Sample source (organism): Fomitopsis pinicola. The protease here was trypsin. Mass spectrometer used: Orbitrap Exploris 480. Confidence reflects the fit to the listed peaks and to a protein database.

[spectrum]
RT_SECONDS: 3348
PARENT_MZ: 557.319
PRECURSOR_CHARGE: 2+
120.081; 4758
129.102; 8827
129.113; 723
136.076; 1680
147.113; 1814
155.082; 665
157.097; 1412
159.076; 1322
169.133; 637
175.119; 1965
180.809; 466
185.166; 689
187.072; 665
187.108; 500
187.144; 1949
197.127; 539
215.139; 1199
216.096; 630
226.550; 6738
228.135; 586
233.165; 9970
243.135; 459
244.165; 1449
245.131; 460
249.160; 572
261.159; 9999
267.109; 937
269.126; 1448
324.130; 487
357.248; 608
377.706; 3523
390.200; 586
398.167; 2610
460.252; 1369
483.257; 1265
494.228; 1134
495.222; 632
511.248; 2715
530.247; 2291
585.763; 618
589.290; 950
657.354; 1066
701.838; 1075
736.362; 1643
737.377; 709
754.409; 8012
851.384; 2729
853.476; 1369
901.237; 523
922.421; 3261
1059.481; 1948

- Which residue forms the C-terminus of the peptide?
  The residue is lysine (K).

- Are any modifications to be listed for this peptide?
  No reportable modification.

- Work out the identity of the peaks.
  m/z 147.11: y1 +K
m/z 244.17: y2 +P
m/z 357.25: y3 +L
m/z 657.35: y6 +GNE
m/z 754.41: y7 +P
m/z 377.71: y7(2+)
m/z 853.48: y8 +V
m/z 261.16: b2 +LF
m/z 129.10: y1-H2O
m/z 737.38: y7-NH3
m/z 233.17: a2
m/z 155.08: internal PG
m/z 169.13: internal VP-CO
m/z 197.13: internal VP
m/z 215.14: internal EL-CO
m/z 243.14: internal EL
m/z 269.13: internal PGN
m/z 398.17: internal PGNE
m/z 511.25: internal PGNEL
m/z 120.08: imm. F

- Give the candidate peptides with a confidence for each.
  LFVPGNELPK, 0.99
Likely co-fragmented peptide: GVLTIEHADFEGVER/3 at m/z 557.95, with b2 157.10, y1 175.12, y4 460.25, y5 589.29, y6 736.36, y7 851.38, y8 922.42, y9 1059.48